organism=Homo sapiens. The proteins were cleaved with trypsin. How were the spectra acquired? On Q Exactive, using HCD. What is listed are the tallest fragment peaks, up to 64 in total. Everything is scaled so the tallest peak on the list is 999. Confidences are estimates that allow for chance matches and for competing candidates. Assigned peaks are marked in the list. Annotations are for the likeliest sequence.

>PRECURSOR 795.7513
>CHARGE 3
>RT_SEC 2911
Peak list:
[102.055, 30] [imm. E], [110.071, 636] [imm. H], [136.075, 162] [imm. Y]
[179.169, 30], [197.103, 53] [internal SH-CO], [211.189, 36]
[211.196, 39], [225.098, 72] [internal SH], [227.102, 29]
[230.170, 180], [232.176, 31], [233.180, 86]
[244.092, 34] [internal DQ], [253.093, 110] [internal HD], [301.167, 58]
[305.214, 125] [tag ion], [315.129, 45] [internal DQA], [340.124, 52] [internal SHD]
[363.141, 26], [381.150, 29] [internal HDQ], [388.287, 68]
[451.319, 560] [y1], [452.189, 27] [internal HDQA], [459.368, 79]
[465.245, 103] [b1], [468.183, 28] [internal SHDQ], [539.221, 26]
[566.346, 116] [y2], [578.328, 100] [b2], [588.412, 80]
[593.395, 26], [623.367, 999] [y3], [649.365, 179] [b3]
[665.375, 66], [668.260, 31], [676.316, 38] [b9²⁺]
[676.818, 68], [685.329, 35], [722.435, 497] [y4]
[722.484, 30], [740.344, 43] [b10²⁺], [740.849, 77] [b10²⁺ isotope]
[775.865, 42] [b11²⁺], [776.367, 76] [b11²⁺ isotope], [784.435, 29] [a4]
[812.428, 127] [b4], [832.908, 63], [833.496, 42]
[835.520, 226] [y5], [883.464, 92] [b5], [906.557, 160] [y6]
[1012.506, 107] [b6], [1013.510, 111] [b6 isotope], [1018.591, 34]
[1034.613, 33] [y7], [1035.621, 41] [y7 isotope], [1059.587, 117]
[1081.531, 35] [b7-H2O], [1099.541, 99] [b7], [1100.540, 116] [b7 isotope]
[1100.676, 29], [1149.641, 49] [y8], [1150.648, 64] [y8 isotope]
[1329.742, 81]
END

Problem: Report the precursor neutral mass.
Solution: First m/z − 1.00728, then × 3: 2384.232 Da.

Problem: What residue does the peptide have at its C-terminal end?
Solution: It is lysine (K).

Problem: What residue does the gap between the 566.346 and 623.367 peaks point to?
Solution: Observed 57.021, residue mass 57.021, matched to glycine (G).

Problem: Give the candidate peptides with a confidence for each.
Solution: [+304.2071]-C[+57.0215]IAYAESHDQALVGDK[+304.2071] - confident

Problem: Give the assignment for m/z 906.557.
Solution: Ion: y6. m/z: 906.557. Corresponds to the last 6 residues (ALVGDK), charge 1+.

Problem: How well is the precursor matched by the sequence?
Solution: The theoretical value, m/z 795.7503, yields a relative error of +1.2 ppm.

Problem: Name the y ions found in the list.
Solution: y1, y2, y3, y4, y5, y6, y7 and y8.

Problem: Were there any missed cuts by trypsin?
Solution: No site was missed.